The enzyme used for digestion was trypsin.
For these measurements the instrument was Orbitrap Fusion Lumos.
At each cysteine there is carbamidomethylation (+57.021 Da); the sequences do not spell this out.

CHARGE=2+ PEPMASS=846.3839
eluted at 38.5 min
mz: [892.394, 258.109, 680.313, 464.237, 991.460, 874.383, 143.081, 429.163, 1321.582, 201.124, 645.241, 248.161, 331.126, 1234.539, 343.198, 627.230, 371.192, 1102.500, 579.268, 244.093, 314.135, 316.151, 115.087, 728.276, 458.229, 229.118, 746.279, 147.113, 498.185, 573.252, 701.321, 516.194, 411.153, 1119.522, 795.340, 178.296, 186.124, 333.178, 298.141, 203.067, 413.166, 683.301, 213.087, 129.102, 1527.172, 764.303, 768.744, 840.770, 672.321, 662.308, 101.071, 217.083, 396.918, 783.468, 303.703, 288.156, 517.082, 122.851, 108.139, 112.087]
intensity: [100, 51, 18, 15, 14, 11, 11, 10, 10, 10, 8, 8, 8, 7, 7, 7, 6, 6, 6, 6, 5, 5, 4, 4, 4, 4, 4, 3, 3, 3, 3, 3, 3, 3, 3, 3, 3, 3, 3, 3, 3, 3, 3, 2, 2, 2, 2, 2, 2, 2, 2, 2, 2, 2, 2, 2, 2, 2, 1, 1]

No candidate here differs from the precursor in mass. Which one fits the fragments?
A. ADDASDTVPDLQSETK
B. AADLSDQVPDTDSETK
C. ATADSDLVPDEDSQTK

The answer is AADLSDQVPDTDSETK, option B. Matched b and y ions by option: 3 for A, 17 for B and 2 for C.

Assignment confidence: 0.99
Ions assigned: 892.39: y8 | 258.11: b3 | 680.31: y6 | 464.24: y4 | 991.46: y9 | 874.38: y8-H2O | 143.08: b2 | 429.16: int. PDTD | 1321.58: y12 | 201.12: int. LS | 645.24: int. PDTDSE | 248.16: y2 | 331.13: int. SDQ | 1234.54: y11 | 343.20: a4 | 371.19: b4 | 1102.50: y10-NH3 | 579.27: y5 | 244.09: int. DQ | 314.14: int. PDT | 316.15: int. DLS | 115.09: a2 | 458.23: b5 | 229.12: int. DL | 147.11: y1 | 573.25: b6 | 701.32: b7 | 516.19: int. PDTDS | 1119.52: y10 | 795.34: y7 | 298.14: int. DLS-H2O | 203.07: int. SD | 683.30: b7-H2O | 213.09: int. PD | 129.10: y1-H2O | 662.31: y6-H2O | 101.07: immonium Q | 217.08: int. DT